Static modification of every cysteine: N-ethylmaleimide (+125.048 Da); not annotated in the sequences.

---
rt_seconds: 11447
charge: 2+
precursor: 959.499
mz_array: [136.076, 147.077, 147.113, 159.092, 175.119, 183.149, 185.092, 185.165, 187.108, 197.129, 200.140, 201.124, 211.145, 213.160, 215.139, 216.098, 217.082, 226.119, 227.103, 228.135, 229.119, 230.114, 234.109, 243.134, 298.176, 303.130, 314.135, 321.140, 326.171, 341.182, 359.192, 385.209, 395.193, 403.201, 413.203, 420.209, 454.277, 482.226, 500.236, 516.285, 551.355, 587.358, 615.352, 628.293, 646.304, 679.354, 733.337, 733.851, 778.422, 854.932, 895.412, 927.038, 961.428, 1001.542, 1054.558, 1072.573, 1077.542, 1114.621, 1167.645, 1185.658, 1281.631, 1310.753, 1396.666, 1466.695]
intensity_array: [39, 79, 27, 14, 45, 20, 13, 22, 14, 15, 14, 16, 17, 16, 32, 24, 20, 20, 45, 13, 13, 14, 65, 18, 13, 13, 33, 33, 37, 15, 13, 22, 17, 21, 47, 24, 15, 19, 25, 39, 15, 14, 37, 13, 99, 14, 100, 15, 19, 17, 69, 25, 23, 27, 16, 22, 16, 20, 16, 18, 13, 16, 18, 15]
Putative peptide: ALAM[Oxidation]LVN[Deamidated]GTALISPEVSSQ
Match probability: 0.90
Mods: oxidation on M4 and deamidation on N7; Calculated monoisotopic mass: 1916.9765 Da; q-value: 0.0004; Observed mass: 1916.983 Da; Residues the ladder does not order: A1-M4, N7-L11, P14-E15
What each peak is:
mz,ion
147.077,y1
216.098,y2-H2O
217.082,y2-NH3
230.114,internal GTA
234.109,y2
298.176,internal ISP
303.130,y3-H2O
314.135,internal SPE
321.140,y3
326.171,internal PEV
385.209,internal LVN[Deamidated]G
403.201,b4
413.203,internal SPEV
420.209,y4
500.236,internal PEVSS
516.285,b5
551.355,b6-CH4SO
587.358,a6
615.352,b6
628.293,y6-H2O
646.304,y6
733.337,y7
1054.558,b11-H2O
1072.573,b11
1167.645,b12-H2O
1185.658,b12

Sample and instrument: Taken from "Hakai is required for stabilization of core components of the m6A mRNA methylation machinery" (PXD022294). Origin (species): Drosophila melanogaster. Conditions of this sample: strain: S2R+; material: cells; genotype: control knockdown (lacZ dsRNA). For digestion, trypsin was used. MS2 spectra: HCD, acquired on Q Exactive Plus.